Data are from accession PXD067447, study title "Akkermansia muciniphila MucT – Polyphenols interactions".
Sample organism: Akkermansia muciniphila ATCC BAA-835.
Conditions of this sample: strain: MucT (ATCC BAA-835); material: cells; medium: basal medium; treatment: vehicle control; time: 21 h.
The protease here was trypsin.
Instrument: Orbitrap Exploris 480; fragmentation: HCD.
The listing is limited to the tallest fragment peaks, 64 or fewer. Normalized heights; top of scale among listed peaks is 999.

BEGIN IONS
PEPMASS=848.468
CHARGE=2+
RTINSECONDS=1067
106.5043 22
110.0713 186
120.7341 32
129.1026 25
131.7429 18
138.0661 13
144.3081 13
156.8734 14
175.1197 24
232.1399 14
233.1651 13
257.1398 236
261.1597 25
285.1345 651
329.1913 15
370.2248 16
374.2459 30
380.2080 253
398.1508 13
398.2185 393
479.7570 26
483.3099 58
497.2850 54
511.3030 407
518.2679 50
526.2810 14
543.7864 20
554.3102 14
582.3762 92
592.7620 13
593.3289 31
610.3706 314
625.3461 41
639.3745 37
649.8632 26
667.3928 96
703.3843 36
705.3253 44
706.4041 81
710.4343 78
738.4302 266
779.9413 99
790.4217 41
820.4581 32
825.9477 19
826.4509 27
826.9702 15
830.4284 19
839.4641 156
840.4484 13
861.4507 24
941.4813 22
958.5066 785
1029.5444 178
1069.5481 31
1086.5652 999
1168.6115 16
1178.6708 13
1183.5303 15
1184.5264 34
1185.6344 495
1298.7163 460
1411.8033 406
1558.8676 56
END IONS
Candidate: HFILVGAPASGKGTQGR [very high, 99%]
Molecular formula: C75H122N24O21
Monoisotopic mass: 1694.9216 Da
Share of listed intensity explained: 93%
Cleavages seen: 13 of 16
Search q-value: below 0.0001
Organism: Akkermansia muciniphila
Neutral mass: 1694.921 Da
Peak assignments: 175.1197 (y1 +R); 232.1399 (y2 +G); 518.2679 (y5 +GTQ); 703.3843 (y7 +GK); 790.4217 (y8 +S); 861.4507 (y9 +A); 958.5066 (y10 +P); 479.7570 (y10++); 1029.5444 (y11 +A); 1086.5652 (y12 +G); 543.7864 (y12++); 1185.6344 (y13 +V); 1298.7163 (y14 +L); 649.8632 (y14++); 1411.8033 (y15 +I); 706.4041 (y15++); 1558.8676 (y16 +F); 779.9413 (y16++); 285.1345 (b2 +HF); 398.2185 (b3 +I); 511.3030 (b4 +L); 610.3706 (b5 +V); 667.3928 (b6 +G); 738.4302 (b7 +A); 497.2850 (b10++ +PAS); 1178.6708 (b12 +GK); 941.4813 (y10-NH3); 1069.5481 (y12-NH3); 1168.6115 (y13-NH3); 380.2080 (b3-H2O); 257.1398 (a2); 370.2248 (a3); 483.3099 (a4); 582.3762 (a5); 710.4343 (a7); 839.4641 (p-H2O++); 233.1651 (FI-CO internal); 261.1597 (FI internal); 374.2459 (FIL internal); 110.0713 (imm H)